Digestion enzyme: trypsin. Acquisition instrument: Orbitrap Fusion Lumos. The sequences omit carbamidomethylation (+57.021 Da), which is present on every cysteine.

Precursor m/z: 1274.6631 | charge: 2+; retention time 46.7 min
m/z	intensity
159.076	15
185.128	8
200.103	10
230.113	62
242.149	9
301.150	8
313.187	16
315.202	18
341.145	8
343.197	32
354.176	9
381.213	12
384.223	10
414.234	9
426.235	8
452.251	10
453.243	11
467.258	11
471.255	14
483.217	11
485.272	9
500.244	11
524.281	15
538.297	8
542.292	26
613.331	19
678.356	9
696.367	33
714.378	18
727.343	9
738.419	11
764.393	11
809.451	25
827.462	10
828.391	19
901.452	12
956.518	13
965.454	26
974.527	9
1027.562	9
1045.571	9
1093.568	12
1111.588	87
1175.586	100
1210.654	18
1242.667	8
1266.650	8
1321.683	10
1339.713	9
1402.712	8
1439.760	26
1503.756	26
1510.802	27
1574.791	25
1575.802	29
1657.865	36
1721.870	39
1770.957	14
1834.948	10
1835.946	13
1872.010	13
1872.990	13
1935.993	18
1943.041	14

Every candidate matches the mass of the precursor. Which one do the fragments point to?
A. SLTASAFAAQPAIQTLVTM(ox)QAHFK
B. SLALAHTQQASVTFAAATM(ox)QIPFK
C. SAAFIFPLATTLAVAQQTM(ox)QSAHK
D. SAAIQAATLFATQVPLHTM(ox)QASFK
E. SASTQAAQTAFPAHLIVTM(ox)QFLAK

Best fit: D
The counts of b and y ions that match are 1 for A, 2 for B, 3 for C, 22 for D and 1 for E.

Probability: 99%
Identified fragments:
1175.586 → y(10)
1111.588 → y(10)-CH4SO
230.113 → b(3)
1721.870 → y(15)
1657.865 → y(15)-CH4SO
696.367 → b(8)-H2O
343.197 → b(4)
1575.802 → y(14) isotope
1510.802 → y(14)-CH4SO
1439.760 → y(13)-CH4SO
1503.756 → y(13)
965.454 → y(8)
542.292 → b(6)
809.451 → b(9)-H2O
1574.791 → y(14)
613.331 → b(7)
828.391 → y(7)
1210.654 → y(11)-CH4SO
315.202 → a(4)
714.378 → b(8)
1935.993 → y(17)
313.187 → int. AIQ
159.076 → b(2)
524.281 → b(6)-H2O
471.255 → b(5)
1943.041 → y(18)-CH4SO
1770.957 → y(16)-CH4SO
956.518 → b(10)-H2O
1872.010 → y(17)-CH4SO
1835.946 → y(16) isotope
901.452 → y(8)-CH4SO
381.213 → y(3)
764.393 → y(7)-CH4SO
453.243 → b(5)-H2O
827.462 → b(9)
384.223 → int. AAIQ
1834.948 → y(16)
200.103 → int. QA
452.251 → y(4)
1027.562 → b(11)-H2O
1045.571 → b(11)
727.343 → y(6)
974.527 → b(10)
242.149 → int. IQ
1402.712 → y(12)
426.235 → int. TQVP
185.128 → int. AI
1242.667 → p-CH4SO²⁺
301.150 → int. ATQ